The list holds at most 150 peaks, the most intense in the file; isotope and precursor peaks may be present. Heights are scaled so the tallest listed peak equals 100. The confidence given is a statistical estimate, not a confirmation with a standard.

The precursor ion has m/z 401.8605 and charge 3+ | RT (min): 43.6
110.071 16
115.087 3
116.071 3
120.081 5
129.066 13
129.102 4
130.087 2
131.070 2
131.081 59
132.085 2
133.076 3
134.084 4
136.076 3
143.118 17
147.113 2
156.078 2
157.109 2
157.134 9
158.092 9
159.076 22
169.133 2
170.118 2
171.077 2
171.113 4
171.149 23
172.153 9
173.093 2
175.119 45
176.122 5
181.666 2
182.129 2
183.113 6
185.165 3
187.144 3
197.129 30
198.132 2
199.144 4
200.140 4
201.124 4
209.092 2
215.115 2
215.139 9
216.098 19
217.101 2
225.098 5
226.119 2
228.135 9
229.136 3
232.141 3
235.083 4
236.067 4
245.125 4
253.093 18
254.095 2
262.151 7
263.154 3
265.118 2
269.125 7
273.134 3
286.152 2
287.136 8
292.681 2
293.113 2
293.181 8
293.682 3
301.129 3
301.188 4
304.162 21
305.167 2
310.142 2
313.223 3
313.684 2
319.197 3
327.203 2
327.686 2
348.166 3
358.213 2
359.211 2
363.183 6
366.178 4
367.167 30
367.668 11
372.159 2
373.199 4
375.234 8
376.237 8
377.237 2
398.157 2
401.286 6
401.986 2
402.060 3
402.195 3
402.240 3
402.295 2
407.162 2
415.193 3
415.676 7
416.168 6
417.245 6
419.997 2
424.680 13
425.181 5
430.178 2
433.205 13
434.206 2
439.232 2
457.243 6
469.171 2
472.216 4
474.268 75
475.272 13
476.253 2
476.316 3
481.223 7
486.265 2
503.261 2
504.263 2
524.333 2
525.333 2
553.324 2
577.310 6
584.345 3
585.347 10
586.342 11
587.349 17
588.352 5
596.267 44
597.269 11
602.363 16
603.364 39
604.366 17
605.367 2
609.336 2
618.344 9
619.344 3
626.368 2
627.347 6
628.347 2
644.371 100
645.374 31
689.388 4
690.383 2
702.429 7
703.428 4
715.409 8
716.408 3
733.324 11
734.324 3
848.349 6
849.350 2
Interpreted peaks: 175.119 y1, 304.162 y2, 433.205 y3, 596.267 y4, 733.324 y5, 367.167 y5++, 848.349 y6, 424.680 y6++, 481.223 y7++, 157.109 y1-H2O, 158.092 y1-NH3, 286.152 y2-H2O, 287.136 y2-NH3, 415.193 y3-H2O, 415.676 y6-H2O++, 416.168 y6-NH3++, 472.216 y7-H2O++, 215.139 a2, 366.178 LDH internal, 110.071 immonium H, 136.076 immonium Y, 176.122 y1 13C, 305.167 y2 13C, 367.668 y5++ 13C, 425.181 y6++ 13C, 434.206 y3 13C, 597.269 y4 13C, 734.324 y5 13C, 849.350 y6 13C
Assignment: EILDHYEER
Match confidence: near certain
Elemental formula: C52H78N14O19
Share of listed intensity explained: 25%
Source protein: DNA-directed RNA polymerase subunit beta' (rpoC, P9WGY7)
Location: 744-752
Order taken from the database: E1-I2
Probable second peptide in the scan: SAGLGLER/2 at m/z 401.72, with 159.076 b2, 216.098 b3, 417.245 y3, 474.268 y4, 587.349 y5, 644.371 y6, 715.409 y7

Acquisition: Sample species: Mycobacterium tuberculosis H37Rv. Proteins were cut into peptides with trypsin. Instrument for these spectra: Orbitrap Eclipse.